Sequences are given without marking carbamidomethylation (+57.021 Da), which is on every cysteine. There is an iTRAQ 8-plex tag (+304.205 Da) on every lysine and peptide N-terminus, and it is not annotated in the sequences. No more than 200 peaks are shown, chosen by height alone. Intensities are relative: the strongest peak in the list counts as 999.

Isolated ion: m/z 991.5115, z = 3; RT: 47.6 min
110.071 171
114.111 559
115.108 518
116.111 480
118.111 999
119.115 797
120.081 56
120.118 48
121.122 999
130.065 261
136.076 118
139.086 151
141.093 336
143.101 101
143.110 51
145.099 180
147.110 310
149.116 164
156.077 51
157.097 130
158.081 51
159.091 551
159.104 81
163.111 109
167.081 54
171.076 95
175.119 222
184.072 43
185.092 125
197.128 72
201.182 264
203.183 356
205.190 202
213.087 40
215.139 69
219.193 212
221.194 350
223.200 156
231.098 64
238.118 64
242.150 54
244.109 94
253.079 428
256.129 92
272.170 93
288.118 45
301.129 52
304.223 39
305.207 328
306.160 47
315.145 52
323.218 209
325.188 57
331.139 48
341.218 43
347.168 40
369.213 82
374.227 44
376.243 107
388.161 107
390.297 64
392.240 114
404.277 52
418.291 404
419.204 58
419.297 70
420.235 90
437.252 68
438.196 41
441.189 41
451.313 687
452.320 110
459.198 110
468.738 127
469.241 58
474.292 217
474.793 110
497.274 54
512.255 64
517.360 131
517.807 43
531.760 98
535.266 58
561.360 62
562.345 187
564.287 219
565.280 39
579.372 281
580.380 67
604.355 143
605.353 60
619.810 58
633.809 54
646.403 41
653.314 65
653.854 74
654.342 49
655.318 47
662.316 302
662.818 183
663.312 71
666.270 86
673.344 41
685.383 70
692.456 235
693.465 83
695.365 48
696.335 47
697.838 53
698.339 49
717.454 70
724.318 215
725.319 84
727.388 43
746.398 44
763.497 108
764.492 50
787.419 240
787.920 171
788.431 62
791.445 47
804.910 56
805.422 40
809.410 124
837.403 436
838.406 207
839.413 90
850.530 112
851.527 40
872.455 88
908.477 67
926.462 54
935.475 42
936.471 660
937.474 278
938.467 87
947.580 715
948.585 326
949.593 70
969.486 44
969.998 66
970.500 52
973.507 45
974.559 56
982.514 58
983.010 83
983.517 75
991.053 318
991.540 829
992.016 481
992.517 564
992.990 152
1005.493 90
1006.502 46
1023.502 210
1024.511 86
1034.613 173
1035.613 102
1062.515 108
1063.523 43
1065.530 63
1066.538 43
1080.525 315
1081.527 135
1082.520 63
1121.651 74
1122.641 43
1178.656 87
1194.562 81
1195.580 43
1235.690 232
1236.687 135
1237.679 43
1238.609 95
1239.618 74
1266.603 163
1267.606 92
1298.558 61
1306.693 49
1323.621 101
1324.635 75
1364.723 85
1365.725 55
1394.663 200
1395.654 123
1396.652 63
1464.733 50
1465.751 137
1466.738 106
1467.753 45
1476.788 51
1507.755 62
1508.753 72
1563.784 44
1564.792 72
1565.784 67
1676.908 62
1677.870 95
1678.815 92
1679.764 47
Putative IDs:
- SGDCIVSGWGALTEGGSSPSALQK | confident, 99%
Mods: only the fixed ones
Molecular formula: C113[13C]14H206N34[15N]2O43S
Matched intensity: 52%
Neutral mass: 2971.513 Da
Explained peaks: 114.11: tag reporter, 115.11: tag reporter, 116.11: tag reporter, 118.11: tag reporter, 119.12: tag reporter, 120.12: tag reporter, 121.12: tag reporter, 157.10: int(SP-28), 159.09: W immonium, 167.08: int(SP-18), 185.09: int(SP), 197.13: int(LT-18), 213.09: int(TE-18), 215.14: int(LT), 231.10: int(TE), 238.12: int(PSA-18), 242.15: int(LQ), 244.11: int(GW), 256.13: int(PSA), 288.12: int(TEG), 301.13: int(GWG), 315.15: int(WGA), 331.14: int(SGW), 369.21: int(PSAL), 388.16: int(SGWG), 392.24: b1, 451.31: y1, 452.32: y1 isotope, 474.29: y6^2, 474.79: y6^2 isotope, 517.81: y7^2, 561.36: y2-18, 562.35: y2-17, 564.29: b3, 579.37: y2, 580.38: y2 isotope, 692.46: y3, 693.47: y3 isotope, 724.32: b4, 725.32: b4 isotope, 763.50: y4, 809.41: a5, 837.40: b5, 838.41: b5 isotope, 839.41: b5 2nd isotope, 850.53: y5, 851.53: y5 isotope, 908.48: a6, 936.47: b6, 937.47: b6 isotope, 947.58: y6, 948.59: y6 isotope, 949.59: y6 2nd isotope, 1005.49: b7-18, 1006.50: b7-18 isotope, 1023.50: b7, 1024.51: b7 isotope, 1034.61: y7, 1035.61: y7 isotope, 1062.52: b8-18, 1063.52: b8-18 isotope, 1080.53: b8, 1081.53: b8 isotope, 1121.65: y8, 1178.66: y9, 1235.69: y10, 1236.69: y10 isotope, 1238.61: a9, 1239.62: a9 isotope, 1266.60: b9, 1267.61: b9 isotope, 1323.62: b10, 1324.64: b10 isotope, 1364.72: y11, 1365.73: y11 isotope, 1394.66: b11, 1465.75: y12, 1507.76: b12, 1508.75: b12 isotope

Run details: Sample organism: Penaeus vannamei. Sample conditions: material: hepatopancreas; treatment: white spot syndrome virus infection; time: 12 h post infection. The protease here was trypsin. Instrument of acquisition: Q Exactive HF.